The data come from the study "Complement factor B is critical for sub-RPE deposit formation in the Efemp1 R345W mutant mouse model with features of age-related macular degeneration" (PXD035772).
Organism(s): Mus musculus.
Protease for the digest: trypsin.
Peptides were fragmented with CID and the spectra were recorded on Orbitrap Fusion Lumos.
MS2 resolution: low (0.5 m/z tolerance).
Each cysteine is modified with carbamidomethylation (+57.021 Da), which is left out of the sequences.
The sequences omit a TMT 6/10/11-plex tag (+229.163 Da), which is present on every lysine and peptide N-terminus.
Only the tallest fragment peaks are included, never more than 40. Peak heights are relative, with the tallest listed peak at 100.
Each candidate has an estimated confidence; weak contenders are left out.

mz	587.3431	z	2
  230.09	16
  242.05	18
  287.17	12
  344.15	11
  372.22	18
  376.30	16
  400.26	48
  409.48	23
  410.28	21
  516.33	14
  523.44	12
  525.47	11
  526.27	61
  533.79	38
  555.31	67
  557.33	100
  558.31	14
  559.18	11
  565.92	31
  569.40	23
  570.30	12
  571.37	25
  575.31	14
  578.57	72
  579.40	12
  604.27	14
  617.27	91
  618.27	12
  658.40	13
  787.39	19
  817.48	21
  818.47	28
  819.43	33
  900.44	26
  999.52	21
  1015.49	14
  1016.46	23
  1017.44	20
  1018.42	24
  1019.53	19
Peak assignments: y5 557.33, b1 344.15, b4 617.27, b6 787.39, b7 900.44, b8 999.52, p-H2O(2+) 578.57, y5 13C 558.31, b4 13C 618.27
Sequence: NASDGLLVR, good, 95%
Modified residues: only the fixed ones
Molecular formula: C47[13C]4H89N14[15N]O16
Mass error: +0.0 ppm
Share of listed intensity explained: 34%
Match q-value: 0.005
Organism: Mus musculus
Neutral mass: 1172.672 Da